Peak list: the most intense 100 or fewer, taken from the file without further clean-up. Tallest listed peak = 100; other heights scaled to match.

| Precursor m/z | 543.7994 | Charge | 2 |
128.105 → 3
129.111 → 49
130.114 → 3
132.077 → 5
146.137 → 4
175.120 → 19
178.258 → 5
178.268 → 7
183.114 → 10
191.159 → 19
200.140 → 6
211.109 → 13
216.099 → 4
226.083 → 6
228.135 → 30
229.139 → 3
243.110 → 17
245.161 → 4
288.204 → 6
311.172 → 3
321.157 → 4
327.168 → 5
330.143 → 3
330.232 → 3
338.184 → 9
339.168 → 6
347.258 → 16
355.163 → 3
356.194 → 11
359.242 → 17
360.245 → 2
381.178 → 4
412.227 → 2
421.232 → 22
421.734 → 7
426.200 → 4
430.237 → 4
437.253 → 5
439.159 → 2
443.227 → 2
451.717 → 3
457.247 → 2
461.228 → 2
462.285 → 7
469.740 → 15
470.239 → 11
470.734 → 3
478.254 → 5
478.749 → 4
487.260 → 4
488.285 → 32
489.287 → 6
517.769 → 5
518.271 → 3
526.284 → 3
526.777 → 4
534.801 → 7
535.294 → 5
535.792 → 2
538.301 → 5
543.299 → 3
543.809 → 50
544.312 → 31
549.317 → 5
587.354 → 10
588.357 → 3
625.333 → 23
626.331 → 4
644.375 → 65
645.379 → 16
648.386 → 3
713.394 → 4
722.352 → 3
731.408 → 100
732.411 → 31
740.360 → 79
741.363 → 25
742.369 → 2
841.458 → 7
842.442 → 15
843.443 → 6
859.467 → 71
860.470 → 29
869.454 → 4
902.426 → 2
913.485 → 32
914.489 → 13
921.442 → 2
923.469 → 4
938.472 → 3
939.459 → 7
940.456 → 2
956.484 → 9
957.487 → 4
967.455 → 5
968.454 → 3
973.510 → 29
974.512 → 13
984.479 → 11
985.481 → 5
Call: INQSGVEALR 99%
Elemental formula: C45H79N15O16
Error: +1.2 ppm
Intensity explained: 54%
Bonds covered: 9 of 9
Measured neutral mass: 1085.584 Da
Fragment matches: 731.408 -> y7, 859.467 -> y8, 644.375 -> y6, 488.285 -> y4, 732.411 -> y7 isotope, 228.135 -> b2, 860.470 -> y8 isotope, 973.510 -> y9, 421.232 -> y8-H2O^2+, 175.120 -> y1, 243.110 -> NQ internal, 359.242 -> y3, 645.379 -> y6 isotope, 842.442 -> y8-NH3, 211.109 -> b2-NH3, 974.512 -> y9 isotope, 356.194 -> b3, 587.354 -> y5, 956.484 -> y9-NH3, 338.184 -> b3-H2O, 841.458 -> y8-H2O, 534.801 -> parent-H2O^2+, 421.734 -> y8-H2O^2+ isotope, 288.204 -> y2, 200.140 -> a2, 489.287 -> y4 isotope, 843.443 -> y8-NH3 isotope, 339.168 -> b3-NH3, 478.254 -> y9-H2O^2+, 957.487 -> y9-NH3 isotope, 426.200 -> b4-NH3, 216.099 -> QS internal, 487.260 -> y9^2+, 478.749 -> y9-NH3^2+, 713.394 -> y7-H2O, 430.237 -> y8^2+, 588.357 -> y5 isotope, 229.139 -> b2 isotope, 330.143 -> NQS internal, 443.227 -> b4, 360.245 -> y3 isotope

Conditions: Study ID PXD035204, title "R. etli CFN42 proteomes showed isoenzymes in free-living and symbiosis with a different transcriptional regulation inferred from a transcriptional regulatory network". Source species: Rhizobium etli CFN 42. Experimental condition: strain: CFN42; material: bacteroids from root nodules; setting: symbiosis with Phaseolus vulgaris; time: 18 days post-inoculation. Proteolysis was carried out with trypsin. The instrument was LTQ, and the fragmentation method was HCD.